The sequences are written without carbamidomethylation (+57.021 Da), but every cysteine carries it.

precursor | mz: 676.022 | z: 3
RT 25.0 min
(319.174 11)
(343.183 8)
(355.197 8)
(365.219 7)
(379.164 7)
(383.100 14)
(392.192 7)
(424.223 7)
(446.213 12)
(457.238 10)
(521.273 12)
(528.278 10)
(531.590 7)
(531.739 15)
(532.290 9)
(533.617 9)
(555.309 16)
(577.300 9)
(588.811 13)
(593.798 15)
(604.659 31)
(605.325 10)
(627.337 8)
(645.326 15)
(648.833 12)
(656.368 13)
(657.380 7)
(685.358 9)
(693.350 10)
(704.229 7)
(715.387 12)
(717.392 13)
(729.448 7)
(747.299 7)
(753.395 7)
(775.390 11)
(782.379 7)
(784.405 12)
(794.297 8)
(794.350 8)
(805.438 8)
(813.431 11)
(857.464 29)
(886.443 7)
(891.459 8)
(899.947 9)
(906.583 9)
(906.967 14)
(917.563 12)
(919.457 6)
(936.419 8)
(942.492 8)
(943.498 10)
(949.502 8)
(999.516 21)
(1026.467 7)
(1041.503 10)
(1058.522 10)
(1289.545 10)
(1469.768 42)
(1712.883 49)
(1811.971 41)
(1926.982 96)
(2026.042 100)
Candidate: VDVSGVNVEKIDDKYFAK (high, 99%)
PTMs: none; Calculated mass: 2025.0419 Da; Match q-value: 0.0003; Observed mass: 2025.044 Da
Matched peaks: y3 +FAK 365.219 | y4 +Y 528.278 | y5 +K 656.368 | y7 +DD 886.443 | y8 +I 999.516 | y12 1469.768 | y14²⁺ +GV 813.431 | y15 +S 1712.883 | y16 +V 1811.971 | y16³⁺ 604.659 | y17 +D 1926.982 | y6-H2O 753.395 | y9-H2O²⁺ 555.309 | parent 2026.042

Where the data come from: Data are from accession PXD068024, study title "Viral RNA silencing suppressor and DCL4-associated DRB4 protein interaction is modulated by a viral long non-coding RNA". The material is from Nicotiana benthamiana. Agroinfiltrated leaves; biotin 200 µM for 6 h; RIPA lysis, desalting, streptavidin bead enrichment, on-bead trypsin digestion; nanoElute 2 with timsTOF Pro 2, DDA. Anti-Flag immunoprecipitation runs on Q Exactive Plus. Experimental condition: material: leaf; treatment: TurboID-EYFP-p14 (bait); extract: streptavidin enrichment of biotinylated proteins; dose: 200 µM biotin; time: 40 h post-infiltration plus 6 h biotin; method: timsTOF Pro 2, DDA. The digest was prepared with trypsin.